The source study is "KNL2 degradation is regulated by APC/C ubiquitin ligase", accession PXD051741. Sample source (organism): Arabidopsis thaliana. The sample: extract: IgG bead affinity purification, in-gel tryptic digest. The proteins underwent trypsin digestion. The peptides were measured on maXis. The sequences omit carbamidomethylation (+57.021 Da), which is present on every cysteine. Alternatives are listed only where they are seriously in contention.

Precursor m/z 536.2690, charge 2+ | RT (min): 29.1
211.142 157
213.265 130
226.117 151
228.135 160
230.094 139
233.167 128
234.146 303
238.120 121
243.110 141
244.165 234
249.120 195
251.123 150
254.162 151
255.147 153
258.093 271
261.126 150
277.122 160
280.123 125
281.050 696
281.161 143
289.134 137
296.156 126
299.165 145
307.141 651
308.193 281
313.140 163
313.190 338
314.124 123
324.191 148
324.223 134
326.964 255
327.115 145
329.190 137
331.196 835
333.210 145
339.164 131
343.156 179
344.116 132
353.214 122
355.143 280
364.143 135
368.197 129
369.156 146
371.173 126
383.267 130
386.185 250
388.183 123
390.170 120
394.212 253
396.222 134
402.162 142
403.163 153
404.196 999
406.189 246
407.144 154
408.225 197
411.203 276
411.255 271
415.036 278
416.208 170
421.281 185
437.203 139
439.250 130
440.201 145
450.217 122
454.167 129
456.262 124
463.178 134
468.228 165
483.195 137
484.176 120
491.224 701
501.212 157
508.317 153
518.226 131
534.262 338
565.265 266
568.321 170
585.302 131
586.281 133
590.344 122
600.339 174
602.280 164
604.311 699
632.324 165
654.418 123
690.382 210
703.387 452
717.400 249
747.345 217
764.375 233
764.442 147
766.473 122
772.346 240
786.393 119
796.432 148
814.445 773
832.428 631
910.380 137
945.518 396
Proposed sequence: CPPILSPCK
Estimated probability: 99%
Mods: only the fixed ones | Molecular formula: C46H78N12O13S2 | Mass error: -1.7 ppm | Backbone bonds with an ion: 7 of 8 | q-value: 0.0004 | Measured neutral mass: 1070.523 Da | Peptide ends: one end was not made by the enzyme | Stretches of unproven order: C8-K9
Labelled peaks: 307.141: y2 | 404.196: y3 | 491.224: y4 | 604.311: y5 | 717.400: y6 | 814.445: y7 | 456.262: y8++ | 258.093: b2 | 355.143: b3 | 468.228: b4 | 289.134: y2-H2O | 386.185: y3-H2O | 796.432: y7-H2O | 450.217: b4-H2O | 230.094: a2 | 421.281: int. PPIL